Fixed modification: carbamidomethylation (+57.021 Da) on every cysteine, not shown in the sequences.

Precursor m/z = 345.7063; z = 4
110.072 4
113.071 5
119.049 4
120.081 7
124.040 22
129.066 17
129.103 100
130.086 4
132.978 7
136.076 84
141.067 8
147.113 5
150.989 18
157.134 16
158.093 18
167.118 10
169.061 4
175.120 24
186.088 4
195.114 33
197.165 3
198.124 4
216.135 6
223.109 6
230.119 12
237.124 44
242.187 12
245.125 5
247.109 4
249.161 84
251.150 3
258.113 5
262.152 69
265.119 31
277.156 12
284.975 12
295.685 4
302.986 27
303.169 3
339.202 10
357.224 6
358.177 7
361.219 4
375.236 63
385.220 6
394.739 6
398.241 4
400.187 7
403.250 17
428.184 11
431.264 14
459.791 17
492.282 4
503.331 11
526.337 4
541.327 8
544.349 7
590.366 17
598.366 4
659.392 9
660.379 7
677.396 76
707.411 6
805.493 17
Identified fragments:
* 175.120 = y1
* 262.152 = y2
* 375.236 = y3
* 503.331 = y4
* 590.366 = y5
* 295.685 = y5 2+
* 677.396 = y6
* 339.202 = y6 2+
* 805.493 = y7
* 403.250 = y7 2+
* 459.791 = y8 2+
* 541.327 = y9 2+
* 361.219 = y9 3+
* 186.088 = b2
* 245.125 = y2-NH3
* 357.224 = y3-H2O
* 659.392 = y6-H2O
* 394.739 = y7-NH3 2+
* 169.061 = b2-NH3
* 158.093 = a2
* 198.124 = int KS-H2O
* 216.135 = int KS
* 242.187 = int IK
* 249.161 = int LY-CO
* 277.156 = int LY
* 303.169 = int KSS
* 431.264 = int KSSK
* 492.282 = int YIKS
* 136.076 = Y immonium
Likeliest peptide: NALYIKSSKISR [0.99]
Mods: none
Elemental formula: C61H106N18O18
Mass error: +2.1 ppm
Share of listed intensity explained: 56%
Source protein: Ubiquitin carboxyl-terminal hydrolase 14 (USP14, P54578)

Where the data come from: Organism of origin: Homo sapiens. Digest: trypsin. Fragmentation mode: HCD.